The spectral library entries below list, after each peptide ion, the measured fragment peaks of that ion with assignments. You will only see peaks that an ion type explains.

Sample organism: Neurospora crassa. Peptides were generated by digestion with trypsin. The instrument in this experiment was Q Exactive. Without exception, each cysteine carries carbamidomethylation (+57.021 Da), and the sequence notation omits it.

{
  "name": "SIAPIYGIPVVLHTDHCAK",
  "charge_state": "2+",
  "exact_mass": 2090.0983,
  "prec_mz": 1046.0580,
  "data": [[1276.649,999,"y11"],[431.229,649,"internal-PIYG"],[201.124,615,"b2"],[173.129,528,"a2"],[129.103,353,"y1-H2O"],[868.373,270,"y7"],[515.242,263,"y4"],[731.315,232,"y6"],[136.076,230,"imm Y"],[374.208,212,"internal-PIY"],[981.461,169,"y8"],[282.182,120,"internal-IAP"],[1080.519,110,"y9"],[1258.626,104,"y11-H2O"],[268.168,103,"internal-GIP"],[544.315,102,"internal-PIYGI"],[684.368,97,"b7-H2O"],[638.821,88,"y11(2+)"],[369.214,86,"b4"],[296.198,83,"internal-PVV"],[272.160,81,"b3"],[334.177,81,"internal-IYG"],[630.268,81,"y5"],[110.072,79,"imm H"],[130.086,79,"y1-NH3"],[1446.757,69,"y13"],[354.142,64,"internal-HTD"],[351.204,63,"b4-H2O"]]
}
Posterior probability: 99%

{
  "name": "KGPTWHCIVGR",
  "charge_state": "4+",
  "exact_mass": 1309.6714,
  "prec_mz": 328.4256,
  "data": [[232.141,999,"y2"],[175.119,651,"y1"],[110.072,366,"imm H"],[158.093,347,"y1-NH3"],[331.211,274,"y3"],[215.115,260,"y2-NH3"],[133.043,243,"imm C(cam)"],[159.093,145,"imm W"],[707.366,142,"b6"],[604.325,129,"y5"],[112.088,124,"imm R-NH3"],[186.124,106,"b2"],[101.108,64,"a1"],[169.097,63,"b2-NH3"],[354.185,62,"b6(2+)"],[434.196,51,"b7(2+)"]]
}
Posterior probability: 99%

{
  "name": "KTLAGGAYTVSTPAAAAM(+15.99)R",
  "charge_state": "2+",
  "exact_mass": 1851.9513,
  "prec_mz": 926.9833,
  "data": [[827.438,999,"y9-CH4SO"],[1027.553,922,"y11-CH4SO"],[894.987,908,"parent-CH4SO(2+)"],[639.358,833,"y7-CH4SO"],[1375.690,830,"y15-CH4SO"],[175.119,802,"y1"],[1190.622,740,"y12-CH4SO"],[1446.729,594,"y16-CH4SO"],[891.435,549,"y9"],[1091.538,429,"y11"],[703.352,407,"y7"],[990.495,329,"y10"],[599.353,289,"b7"],[571.353,286,"a7"],[414.274,151,"b4"],[762.417,149,"b8"],[740.400,146,"y8-CH4SO"],[396.263,142,"b4-H2O"],[734.416,133,"a8"],[212.139,132,"b2-H2O"],[343.235,132,"b3"],[1254.599,129,"y12"],[804.406,125,"y8"],[1440.689,122,"y15 13C"],[863.455,110,"b9"],[386.277,103,"a4"],[1382.686,101,"y14"],[186.087,101,"internal-AGG"],[257.125,98,"internal-AGGA"],[1439.692,94,"y15"],[101.108,90,"a1"],[1510.707,89,"y16"],[325.224,89,"b3-H2O"],[230.150,89,"b2"],[329.193,76,"y3-CH4SO"],[305.128,76,"y2-NH3"]]
}
Posterior probability: 99%

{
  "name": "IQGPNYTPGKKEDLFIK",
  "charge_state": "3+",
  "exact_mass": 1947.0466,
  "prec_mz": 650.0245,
  "data": [[129.103,999,"y1-H2O"],[120.081,915,"imm F"],[1174.687,787,"y10"],[147.113,767,"y1"],[242.151,655,"b2"],[225.124,467,"b2-NH3"],[130.087,446,"y1-NH3"],[260.197,420,"y2"],[269.125,294,"internal-GPN"],[520.350,286,"y4"],[136.076,256,"imm Y"],[283.177,241,"internal-PGK"],[587.844,231,"y10(2+)"],[407.265,209,"y3"],[853.952,167,"y15(2+)"],[299.172,166,"b3"],[764.415,166,"y6"],[892.504,151,"y7"],[375.167,145,"internal-PNY"],[655.340,141,"internal-PGKKED"],[1275.719,134,"y11"],[635.373,114,"y5"],[825.446,105,"y14(2+)"],[638.368,104,"y11(2+)"],[1077.624,99,"y9"],[204.135,97,"y3(2+)"],[214.156,59,"a2"],[101.072,55,"imm Q"],[102.056,48,"imm E"]]
}
Posterior probability: 99%

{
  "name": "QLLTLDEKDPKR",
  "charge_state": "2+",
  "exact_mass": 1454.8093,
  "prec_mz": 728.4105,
  "data": [[400.268,999,"y3"],[175.120,412,"y1"],[214.155,324,"a2"],[242.150,219,"b2"],[887.459,215,"y7"],[197.129,198,"internal-LT-H2O"],[1101.587,195,"y9"],[1214.676,170,"y10"],[1000.548,164,"y8"],[224.140,143,"b2-H2O"],[772.435,140,"y6"],[355.238,118,"b3"],[719.905,112,"parent-NH3(2+)"],[439.257,104,"b4-NH3"],[101.072,95,"a1"],[1039.527,92,"b9-NH3"],[338.209,91,"b3-NH3"],[187.145,88,"internal-LT-CO"],[643.389,85,"y5"],[1038.533,68,"b9-H2O"],[515.291,68,"y4"],[383.239,66,"y3-NH3"],[719.404,65,"parent-H2O(2+)"],[215.139,64,"internal-LT"],[225.123,50,"b2-NH3"],[337.224,34,"b3-H2O"],[795.417,28,"b7-H2O"],[226.155,27,"internal-PK"],[438.272,26,"b4-H2O"],[488.201,21,"internal-DEKD"],[158.093,21,"y1-NH3"],[157.109,13,"y1-H2O"]]
}
Posterior probability: 99%

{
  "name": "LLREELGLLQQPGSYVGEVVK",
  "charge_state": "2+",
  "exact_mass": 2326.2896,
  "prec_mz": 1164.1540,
  "data": [[1293.754,999,"b11"],[147.113,464,"y1"],[531.315,402,"y5"],[246.183,391,"y2"],[1034.556,350,"y10"],[1037.639,320,"b9"],[129.103,292,"y1-H2O"],[1265.751,287,"a11"],[924.556,259,"b8"],[130.087,222,"y1-NH3"],[286.141,196,"internal-VGE"],[1009.638,194,"a9"],[641.358,194,"b5"],[345.250,174,"y3"],[630.379,149,"y6"],[405.177,128,"internal-PGSY"],[811.468,126,"b7"],[754.447,121,"b6"],[1155.629,121,"parent-NH3(2+)"],[504.248,103,"internal-PGSYV"],[242.113,63,"internal-PGS"],[155.082,62,"internal-PG"],[793.442,59,"y7"],[1146.583,58,"y11-NH3 13C"],[187.071,57,"internal-GE"],[242.151,57,"internal-LQ"],[136.076,57,"imm Y"],[224.102,55,"internal-PGS-H2O"],[385.207,55,"internal-VGEV"],[512.319,53,"b4"],[228.171,49,"y2-H2O"],[647.374,45,"b11(2+)"],[257.125,44,"internal-QQ"],[1145.576,44,"y11-NH3"],[1669.912,40,"y16-NH3"],[263.140,39,"internal-YV"],[157.097,35,"internal-VG"],[101.072,32,"imm Q"],[159.078,27,"internal-GE-CO"]]
}
Posterior probability: 99%